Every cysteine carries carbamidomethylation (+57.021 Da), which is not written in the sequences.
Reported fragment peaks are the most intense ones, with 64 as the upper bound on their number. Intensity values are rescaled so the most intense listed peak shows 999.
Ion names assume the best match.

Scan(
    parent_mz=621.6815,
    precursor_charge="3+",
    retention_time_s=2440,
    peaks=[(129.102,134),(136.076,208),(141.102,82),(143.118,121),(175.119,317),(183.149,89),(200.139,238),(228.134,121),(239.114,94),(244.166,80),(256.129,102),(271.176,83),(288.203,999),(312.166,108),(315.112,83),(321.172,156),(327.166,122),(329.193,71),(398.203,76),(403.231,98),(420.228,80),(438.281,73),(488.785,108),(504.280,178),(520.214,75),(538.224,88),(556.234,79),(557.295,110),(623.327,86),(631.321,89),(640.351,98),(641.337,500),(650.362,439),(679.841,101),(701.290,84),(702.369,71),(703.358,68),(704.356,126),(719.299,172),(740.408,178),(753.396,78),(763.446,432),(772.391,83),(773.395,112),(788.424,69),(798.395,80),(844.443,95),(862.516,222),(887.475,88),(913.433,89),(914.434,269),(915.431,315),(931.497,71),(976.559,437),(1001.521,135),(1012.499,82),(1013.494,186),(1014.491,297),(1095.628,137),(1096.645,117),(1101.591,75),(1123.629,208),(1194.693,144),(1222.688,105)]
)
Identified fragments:
| m/z | ion |
|---|---|
| 141.102 | a2 |
| 175.119 | y1 |
| 239.114 | internal HT |
| 271.176 | y2-NH3 |
| 288.203 | y2 |
| 312.166 | y5-H2O^2 |
| 321.172 | y5^2 |
| 403.231 | y3 |
| 438.281 | b4 |
| 488.785 | b9^2 |
| 504.280 | y4 |
| 623.327 | y5-H2O |
| 641.337 | y5 |
| 650.362 | b6 |
| 740.408 | y6 |
| 763.446 | b7 |
| 788.424 | b14^2 |
| 862.516 | b8 |
| 887.475 | y7 |
| 976.559 | b9 |
| 1001.521 | y8 |
| 1095.628 | a10 |
| 1123.629 | b10 |
| 1222.688 | b11 |
Ranked matches: {"APIRPDIVNFVHTN(deam)LR": 0.99}
Modified residues: deamidation on N14
Calculated monoisotopic mass: 1862.0163 Da
Precursor mass error: +3.4 ppm
Matched intensity: 53%
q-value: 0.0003
From protein: Large ribosomal subunit protein uL4 (RPL4, P36578)
Organism: Homo sapiens
Order not fixed by the main ion series: A1-R4, P5-D6

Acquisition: Derived from Homo sapiens. Recorded for this sample: strain: HEK293T; material: cells; treatment: paclitaxel (mitotic arrest); time: mitosis; medium: DMEM with 10% fetal bovine serum; extract: anti-FLAG immunoprecipitation, in-gel digest. Digestion enzyme: trypsin. The measurements used Q Exactive HF as the mass spectrometer and HCD for fragmentation.